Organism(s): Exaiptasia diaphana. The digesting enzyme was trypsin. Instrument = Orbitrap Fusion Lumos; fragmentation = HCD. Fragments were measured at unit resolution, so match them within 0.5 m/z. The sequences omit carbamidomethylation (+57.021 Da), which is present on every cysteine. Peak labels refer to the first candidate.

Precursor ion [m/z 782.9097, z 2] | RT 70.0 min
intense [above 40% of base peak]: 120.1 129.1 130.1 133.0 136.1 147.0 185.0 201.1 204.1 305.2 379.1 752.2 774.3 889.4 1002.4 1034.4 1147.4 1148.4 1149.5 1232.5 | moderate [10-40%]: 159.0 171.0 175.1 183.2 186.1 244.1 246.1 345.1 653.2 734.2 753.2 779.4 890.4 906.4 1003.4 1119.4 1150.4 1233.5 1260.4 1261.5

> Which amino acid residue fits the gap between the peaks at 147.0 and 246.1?
Difference 99.1, in line with valine (V) (residue mass 99.1).

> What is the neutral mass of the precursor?
It comes to 1563.805 Da, via (m/z − 1.00728) × 2.

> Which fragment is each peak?
* 129.1 = y1-H2O
* 889.4 = y8
* 147.0 = y1
* 1149.5 = y10
* 120.1 = immonium F
* 1002.4 = y9
* 185.0 = b2
* 1003.4 = y9 iso1
* 1119.4 = b10
* 1150.4 = y10 iso1
* 345.1 = b3
* 246.1 = y2
* 890.4 = y8 iso1

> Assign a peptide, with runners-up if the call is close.
ALCAFITDQVAEVK
Conf.: confident, 99%
Lower-ranked matches: n/a

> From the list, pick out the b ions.
b2, b3 and b10.

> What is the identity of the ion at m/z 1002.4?
m/z 1002.4 corresponds to y9, i.e. the last 9 residues (ITDQVAEVK), charge 1+.

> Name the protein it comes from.
TOG domain-containing protein (A0A913XCR9), residues 197 to 210.